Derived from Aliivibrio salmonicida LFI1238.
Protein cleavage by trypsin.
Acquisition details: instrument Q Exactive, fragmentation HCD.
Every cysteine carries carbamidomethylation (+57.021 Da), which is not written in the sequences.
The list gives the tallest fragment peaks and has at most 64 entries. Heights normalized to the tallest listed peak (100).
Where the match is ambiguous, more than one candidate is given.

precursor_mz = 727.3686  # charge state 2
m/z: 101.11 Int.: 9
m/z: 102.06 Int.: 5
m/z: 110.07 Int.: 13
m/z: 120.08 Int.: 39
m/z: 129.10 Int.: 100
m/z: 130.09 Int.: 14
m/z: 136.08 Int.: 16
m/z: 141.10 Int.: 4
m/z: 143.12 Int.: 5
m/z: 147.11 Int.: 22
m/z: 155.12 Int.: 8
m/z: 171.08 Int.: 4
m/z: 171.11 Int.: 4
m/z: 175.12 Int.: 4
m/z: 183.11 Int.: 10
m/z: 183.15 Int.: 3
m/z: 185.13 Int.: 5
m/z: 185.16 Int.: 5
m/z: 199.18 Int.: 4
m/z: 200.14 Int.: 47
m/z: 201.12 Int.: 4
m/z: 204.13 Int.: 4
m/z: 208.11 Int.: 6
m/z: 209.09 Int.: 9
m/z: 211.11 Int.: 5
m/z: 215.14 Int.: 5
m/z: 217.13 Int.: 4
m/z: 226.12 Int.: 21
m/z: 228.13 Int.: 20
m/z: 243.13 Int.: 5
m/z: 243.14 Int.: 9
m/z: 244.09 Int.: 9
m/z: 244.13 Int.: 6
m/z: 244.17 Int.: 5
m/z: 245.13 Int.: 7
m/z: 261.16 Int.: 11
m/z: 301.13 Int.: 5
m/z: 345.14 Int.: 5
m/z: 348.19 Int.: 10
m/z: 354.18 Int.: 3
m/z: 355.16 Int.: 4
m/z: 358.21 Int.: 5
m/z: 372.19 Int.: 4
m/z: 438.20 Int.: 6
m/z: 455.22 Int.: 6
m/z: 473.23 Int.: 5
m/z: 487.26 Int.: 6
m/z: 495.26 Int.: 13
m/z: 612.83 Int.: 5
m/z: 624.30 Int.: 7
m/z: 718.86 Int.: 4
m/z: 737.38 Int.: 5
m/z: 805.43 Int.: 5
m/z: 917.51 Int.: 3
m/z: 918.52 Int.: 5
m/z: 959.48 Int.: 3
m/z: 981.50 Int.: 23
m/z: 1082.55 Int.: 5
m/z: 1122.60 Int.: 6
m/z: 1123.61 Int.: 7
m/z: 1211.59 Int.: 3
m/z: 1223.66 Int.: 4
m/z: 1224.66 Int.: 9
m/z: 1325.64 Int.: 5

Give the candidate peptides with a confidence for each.
1) KNETPFLEFSNK, 99%

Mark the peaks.
129.10 = y_1-H2O, 120.08 = imm(F), 981.50 = y_8, 147.11 = y_1, 226.12 = b_2-NH3, 130.09 = y_1-NH3, 495.26 = y_4, 261.16 = y_2, 348.19 = y_3, 101.11 = a_1, 243.14 = b_2, 624.30 = y_5, 244.13 = y_2-NH3, 487.26 = int(PFLE), 455.22 = b_4-H2O, 1325.64 = y_11, 473.23 = b_4, 1082.55 = y_9, 102.06 = imm(E), 358.21 = int(PFL), 737.38 = y_6, 345.14 = int(NET), 355.16 = b_3-NH3, 718.86 = precursor-NH3 2+, 372.19 = b_3, 354.18 = b_3-H2O, 1211.59 = y_10, 959.48 = b_8

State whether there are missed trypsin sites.
Missed cleavage count: 1; located after K1.

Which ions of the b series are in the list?
b2, b3, b4 and b8.